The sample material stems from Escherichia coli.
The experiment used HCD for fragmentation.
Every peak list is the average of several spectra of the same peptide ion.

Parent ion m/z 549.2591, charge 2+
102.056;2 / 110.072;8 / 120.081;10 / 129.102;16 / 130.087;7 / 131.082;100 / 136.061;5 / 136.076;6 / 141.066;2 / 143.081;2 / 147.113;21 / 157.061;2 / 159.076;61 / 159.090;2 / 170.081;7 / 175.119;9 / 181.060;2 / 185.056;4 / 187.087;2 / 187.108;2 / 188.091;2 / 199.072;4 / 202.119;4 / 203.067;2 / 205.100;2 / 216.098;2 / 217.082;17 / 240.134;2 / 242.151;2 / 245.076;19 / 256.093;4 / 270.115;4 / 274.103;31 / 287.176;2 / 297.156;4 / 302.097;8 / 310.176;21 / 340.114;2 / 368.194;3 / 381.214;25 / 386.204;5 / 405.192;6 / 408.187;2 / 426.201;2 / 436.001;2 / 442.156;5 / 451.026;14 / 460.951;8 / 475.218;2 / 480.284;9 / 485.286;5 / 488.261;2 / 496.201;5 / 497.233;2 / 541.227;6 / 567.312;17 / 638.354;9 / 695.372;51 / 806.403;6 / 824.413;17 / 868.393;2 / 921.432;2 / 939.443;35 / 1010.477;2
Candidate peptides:
#1 SADEGASVAYK 0.99
Modifications: none
Molecular formula: C46H72N12O19
Matched intensity: 78%
Backbone bonds with an ion: 10 of 10
Species: Escherichia coli
Peak annotations:
- Imm-E, 102.06
- y1-H2O, 129.10
- y1-NH3, 130.09
- a2, 131.08
- Imm-Y, 136.08
- b2-H2O, 141.07
- y1, 147.11
- b2, 159.08
- internal SV, 187.11
- internal GAS, 216.10
- internal DE-CO, 217.08
- internal DE, 245.08
- b3-H2O, 256.09
- b3, 274.10
- internal DEG, 302.10
- y2, 310.18
- y3, 381.21
- b5-H2O, 442.16
- y4, 480.28
- y10-NH3++, 497.23
- y5, 567.31
- y6, 638.35
- y7, 695.37
- y8-H2O, 806.40
- y8, 824.41
- y9-H2O, 921.43
- y9, 939.44
- y10, 1010.48